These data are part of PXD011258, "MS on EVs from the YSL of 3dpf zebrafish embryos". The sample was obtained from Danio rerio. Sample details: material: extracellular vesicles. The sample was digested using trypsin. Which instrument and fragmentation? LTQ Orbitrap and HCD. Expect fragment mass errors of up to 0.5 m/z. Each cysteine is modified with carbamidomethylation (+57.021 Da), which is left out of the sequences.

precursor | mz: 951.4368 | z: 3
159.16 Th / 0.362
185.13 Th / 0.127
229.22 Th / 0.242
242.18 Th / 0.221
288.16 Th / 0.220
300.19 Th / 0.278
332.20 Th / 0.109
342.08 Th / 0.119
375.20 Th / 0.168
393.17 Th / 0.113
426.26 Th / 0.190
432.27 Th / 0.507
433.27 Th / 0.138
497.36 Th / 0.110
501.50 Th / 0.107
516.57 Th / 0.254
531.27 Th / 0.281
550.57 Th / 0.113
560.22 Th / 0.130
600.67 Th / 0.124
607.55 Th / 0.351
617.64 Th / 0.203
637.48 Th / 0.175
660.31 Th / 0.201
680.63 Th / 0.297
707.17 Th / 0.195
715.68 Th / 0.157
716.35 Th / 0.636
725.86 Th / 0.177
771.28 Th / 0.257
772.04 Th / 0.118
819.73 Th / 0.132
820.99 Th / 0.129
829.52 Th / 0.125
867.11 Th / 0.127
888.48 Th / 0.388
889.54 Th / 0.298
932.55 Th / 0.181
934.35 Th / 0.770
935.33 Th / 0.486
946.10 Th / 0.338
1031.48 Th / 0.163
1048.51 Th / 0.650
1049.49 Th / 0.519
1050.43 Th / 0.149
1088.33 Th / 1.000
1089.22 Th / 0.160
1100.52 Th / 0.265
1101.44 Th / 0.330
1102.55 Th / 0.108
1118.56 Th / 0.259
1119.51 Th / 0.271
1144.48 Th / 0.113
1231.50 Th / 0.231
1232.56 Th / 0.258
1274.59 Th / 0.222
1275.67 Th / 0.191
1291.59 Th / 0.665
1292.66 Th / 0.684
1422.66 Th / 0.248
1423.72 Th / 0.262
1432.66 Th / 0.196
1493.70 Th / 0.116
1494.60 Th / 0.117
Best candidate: (+26)-KGELSDDYPSLQAMGWCNNEVGSLR (weak)
Explained peaks:
159.16: imm W
288.16: y2
375.20: y3
426.26: a4
432.27: y4
433.27: y4 M+1
531.27: y5
560.22: b10^2
660.31: y6
680.63: b12^2
771.28: b7
888.48: y8
934.35: b8
935.33: b8 M+1
1031.48: b9 or y9-NH3
1048.51: y9
1049.49: y9 M+1
1100.52: b10-H2O
1101.44: b10-NH3
1102.55: b10-NH3 M+1
1118.56: b10
1231.50: b11
1291.59: y11
1422.66: y12
1423.72: y12 M+1
1493.70: y13
1494.60: y13 M+1